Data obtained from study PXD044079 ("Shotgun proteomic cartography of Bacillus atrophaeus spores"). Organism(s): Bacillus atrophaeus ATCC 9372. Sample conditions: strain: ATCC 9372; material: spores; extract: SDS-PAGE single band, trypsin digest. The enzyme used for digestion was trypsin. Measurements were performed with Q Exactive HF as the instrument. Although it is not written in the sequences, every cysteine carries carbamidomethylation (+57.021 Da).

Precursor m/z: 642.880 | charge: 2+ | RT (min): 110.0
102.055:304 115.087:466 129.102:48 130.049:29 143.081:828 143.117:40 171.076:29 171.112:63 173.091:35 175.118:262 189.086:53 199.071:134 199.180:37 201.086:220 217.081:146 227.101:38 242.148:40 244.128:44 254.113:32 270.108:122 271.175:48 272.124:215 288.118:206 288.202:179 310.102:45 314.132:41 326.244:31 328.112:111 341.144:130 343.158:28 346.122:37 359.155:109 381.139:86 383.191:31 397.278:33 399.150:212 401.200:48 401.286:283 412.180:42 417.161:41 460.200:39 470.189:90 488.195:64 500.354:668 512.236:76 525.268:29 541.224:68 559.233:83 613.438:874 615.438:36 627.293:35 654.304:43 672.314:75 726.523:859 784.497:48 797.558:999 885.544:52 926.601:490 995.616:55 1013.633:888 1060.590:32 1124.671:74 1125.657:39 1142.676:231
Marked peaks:
y1+: 175.118
y2+: 288.202
y3+: 401.286
y4+: 500.354
y5+: 613.438
y6+: 726.523
y7+: 797.558
y8+: 926.601
y9+: 1013.633
y10+: 1142.676
b2+: 143.081
b3+: 272.124
b4+: 359.155
b5+: 488.195
b6+: 559.233
b7+: 672.314
y2-NH3+: 271.175
y9-H2O+: 995.616
y10-H2O+: 1124.671
y10-NH3+: 1125.657
b3-H2O+: 254.113
b4-H2O+: 341.144
b5-H2O+: 470.189
b6-H2O+: 541.224
b7-H2O+: 654.304
a2+: 115.087
a3+: 244.128
a5+: 460.200
int(AE-CO): 173.091
int(ES-CO): 189.086
int(ES-H2O): 199.071
int(AE): 201.086
int(ES): 217.081
int(AES-H2O): 270.108
int(AES): 288.118
int(LIV): 326.244
int(ESE-H2O): 328.112
int(ESE): 346.122
int(ALIV): 397.278
int(SEAL): 401.200
int(AESE): 417.161
imm(E): 102.055
What it could be:
#1 AAESEALIVLLR, probability 99%
Calculated mass: 1283.7449 Da; Matched intensity: 90%; Protein match: Enoyl-CoA hydratase (BATR1942_02560, A0ABM5LUZ2); Organism: Bacillus atrophaeus; Neutral mass: 1283.745 Da; Order taken from the database: none